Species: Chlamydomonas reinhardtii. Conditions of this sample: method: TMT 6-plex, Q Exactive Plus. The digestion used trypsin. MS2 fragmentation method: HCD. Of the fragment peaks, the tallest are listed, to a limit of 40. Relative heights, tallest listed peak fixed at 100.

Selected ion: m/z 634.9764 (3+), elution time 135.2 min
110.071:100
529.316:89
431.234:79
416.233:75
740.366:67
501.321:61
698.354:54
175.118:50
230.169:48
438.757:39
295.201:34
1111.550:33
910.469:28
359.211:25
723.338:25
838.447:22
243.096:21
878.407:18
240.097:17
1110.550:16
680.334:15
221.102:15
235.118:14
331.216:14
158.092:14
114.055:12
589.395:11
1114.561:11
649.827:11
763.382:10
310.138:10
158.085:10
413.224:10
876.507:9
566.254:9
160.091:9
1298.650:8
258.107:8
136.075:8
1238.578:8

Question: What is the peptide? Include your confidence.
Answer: [Acetyl]-AEQHPSGYDTADK[TMT6plex]GR, probability 99%

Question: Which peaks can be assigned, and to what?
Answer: y1 (175.118), y3 (589.395), y3++ (295.201), y6 (876.507), y6++ (438.757), y10 (1298.650), y10++ (649.827), y11++ (698.354), b1 (114.055), b2 (243.096), y1-NH3 (158.092), immonium H (110.071), immonium Y (136.075), cleaved tag (230.169)
Likely co-fragmented peptide: [TMT6plex]-EGIPPDQQR [z=2] - b2 (416.233), y3 (431.234), b3 (529.316), y6 (740.366), b6 (838.447), y8 (910.469)